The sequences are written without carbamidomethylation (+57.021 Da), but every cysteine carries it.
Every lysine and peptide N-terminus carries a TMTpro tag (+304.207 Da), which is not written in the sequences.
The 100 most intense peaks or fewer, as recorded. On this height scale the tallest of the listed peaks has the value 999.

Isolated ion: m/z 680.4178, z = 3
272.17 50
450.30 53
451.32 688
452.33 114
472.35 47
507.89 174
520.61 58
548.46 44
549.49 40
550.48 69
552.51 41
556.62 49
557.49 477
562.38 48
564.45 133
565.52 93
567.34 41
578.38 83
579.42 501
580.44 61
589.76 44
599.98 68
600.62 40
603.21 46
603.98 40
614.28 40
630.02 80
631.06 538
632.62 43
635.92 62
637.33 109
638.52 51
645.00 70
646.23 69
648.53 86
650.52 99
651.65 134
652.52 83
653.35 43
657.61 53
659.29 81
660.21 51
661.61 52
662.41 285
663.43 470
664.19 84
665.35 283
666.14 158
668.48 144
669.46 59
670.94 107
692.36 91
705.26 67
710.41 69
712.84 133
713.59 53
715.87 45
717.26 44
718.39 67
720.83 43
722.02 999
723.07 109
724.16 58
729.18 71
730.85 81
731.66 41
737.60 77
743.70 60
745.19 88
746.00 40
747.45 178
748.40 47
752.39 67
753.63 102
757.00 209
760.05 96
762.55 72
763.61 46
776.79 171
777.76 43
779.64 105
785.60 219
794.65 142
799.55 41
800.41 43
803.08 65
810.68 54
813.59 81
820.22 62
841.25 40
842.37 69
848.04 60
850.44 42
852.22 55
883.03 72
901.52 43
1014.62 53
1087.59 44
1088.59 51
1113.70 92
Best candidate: LESLPVAVFSLQK (90%)
Mods: only the fixed ones; Molecular formula: C83[13C]14H161N17[15N]4O25; Bonds covered: 7 of 12; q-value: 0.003; Species: Homo sapiens; Residues whose order the peaks leave open: L1-L4, P5-A7
Ion assignments: 722.02 (b11-H2O^2), 451.32 (y1), 631.06 (b9^2), 579.42 (y2), 557.49 (b8^2), 747.45 (b4), 507.89 (b7^2), 452.33 (y1 isotope), 779.64 (y4), 1113.70 (b8), 692.36 (y3), 730.85 (b11^2), 580.44 (y2 isotope), 1014.62 (b7), 748.40 (b4 isotope)

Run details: Taxonomy: Homo sapiens. Sample details: material: retina (macular punch inferior to fovea); mixed in multiplex: post-mortem interval 12 h and 18 h, 7 donors; fraction: high pH fraction 40% acetonitrile. The enzyme used for digestion was trypsin. Peptides were fragmented with CID and the spectra were recorded on Orbitrap Eclipse. Fragments were measured at unit resolution, so match them within 0.5 m/z.